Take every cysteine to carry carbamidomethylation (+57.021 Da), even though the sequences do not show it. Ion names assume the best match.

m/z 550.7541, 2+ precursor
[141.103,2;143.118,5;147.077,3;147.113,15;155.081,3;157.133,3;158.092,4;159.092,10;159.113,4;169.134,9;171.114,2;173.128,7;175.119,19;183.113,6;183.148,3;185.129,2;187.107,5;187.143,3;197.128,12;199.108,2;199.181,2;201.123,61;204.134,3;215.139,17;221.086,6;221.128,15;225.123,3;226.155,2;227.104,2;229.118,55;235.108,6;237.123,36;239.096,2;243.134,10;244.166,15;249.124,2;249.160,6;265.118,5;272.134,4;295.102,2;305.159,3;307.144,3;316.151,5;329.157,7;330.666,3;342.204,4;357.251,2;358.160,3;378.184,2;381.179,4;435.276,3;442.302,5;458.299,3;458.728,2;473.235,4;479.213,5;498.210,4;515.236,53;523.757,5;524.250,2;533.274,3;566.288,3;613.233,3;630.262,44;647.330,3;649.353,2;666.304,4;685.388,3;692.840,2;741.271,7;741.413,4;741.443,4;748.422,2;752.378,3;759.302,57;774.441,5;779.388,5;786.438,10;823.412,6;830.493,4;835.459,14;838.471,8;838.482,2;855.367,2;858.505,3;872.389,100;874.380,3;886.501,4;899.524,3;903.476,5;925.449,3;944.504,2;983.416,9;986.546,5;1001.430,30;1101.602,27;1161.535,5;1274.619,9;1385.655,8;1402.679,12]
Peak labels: 158.092 y1-NH3; 159.092 imm. W; 175.119 y1; 201.123 a2; 215.139 int(EL-CO); 225.123 int(EL-H2O); 229.118 b2; 243.134 int(EL); 329.157 y3; 342.204 b3; 358.160 int(LED); 498.210 y4-NH3; 515.236 y4; 613.233 y5-NH3; 630.262 y5; 759.302 y6; 855.367 y7-NH3; 872.389 y7; 983.416 y8-H2O; 1001.430 y8
Rank 1: VELEDWN(-17.03)GR - 0.70
Precursor neutral mass: 1099.494 Da

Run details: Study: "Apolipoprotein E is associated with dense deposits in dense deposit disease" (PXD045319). Sample species: Homo sapiens. Recorded for this sample: material: laser-microdissected glomeruli (FFPE kidney biopsy); clinical group: dense deposit disease. The protein sample was treated with trypsin for digestion.